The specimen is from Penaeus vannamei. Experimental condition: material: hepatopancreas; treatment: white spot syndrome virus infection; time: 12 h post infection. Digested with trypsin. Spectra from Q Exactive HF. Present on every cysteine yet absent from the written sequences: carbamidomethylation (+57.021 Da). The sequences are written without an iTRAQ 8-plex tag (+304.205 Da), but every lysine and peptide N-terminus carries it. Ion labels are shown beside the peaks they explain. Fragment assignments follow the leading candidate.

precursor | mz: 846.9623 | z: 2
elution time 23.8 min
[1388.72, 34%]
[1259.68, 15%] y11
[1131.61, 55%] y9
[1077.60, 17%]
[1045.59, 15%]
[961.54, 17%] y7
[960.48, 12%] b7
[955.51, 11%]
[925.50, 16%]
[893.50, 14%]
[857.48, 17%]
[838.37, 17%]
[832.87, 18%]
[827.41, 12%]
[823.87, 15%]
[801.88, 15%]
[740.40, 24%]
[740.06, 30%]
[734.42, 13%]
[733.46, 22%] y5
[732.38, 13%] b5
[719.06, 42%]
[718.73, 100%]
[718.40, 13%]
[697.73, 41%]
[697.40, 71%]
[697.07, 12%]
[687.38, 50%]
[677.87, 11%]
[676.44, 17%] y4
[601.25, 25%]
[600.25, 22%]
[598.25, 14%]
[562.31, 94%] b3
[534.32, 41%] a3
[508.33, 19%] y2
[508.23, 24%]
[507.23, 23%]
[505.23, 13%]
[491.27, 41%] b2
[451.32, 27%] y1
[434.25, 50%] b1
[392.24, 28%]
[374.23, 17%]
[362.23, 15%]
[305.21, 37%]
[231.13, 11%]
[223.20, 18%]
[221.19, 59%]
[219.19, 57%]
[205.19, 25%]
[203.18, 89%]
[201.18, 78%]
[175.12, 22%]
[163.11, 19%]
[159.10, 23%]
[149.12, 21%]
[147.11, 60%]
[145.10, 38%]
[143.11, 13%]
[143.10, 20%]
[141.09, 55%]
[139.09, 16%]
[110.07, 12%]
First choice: EGAP[Oxidation]GPMGPAGK
Est. probability: 55%
Next best: EGAPGPM[Oxidation]GPAGK, 40%
Too few site-determining ions to place the modification firmly.
Species: Penaeus vannamei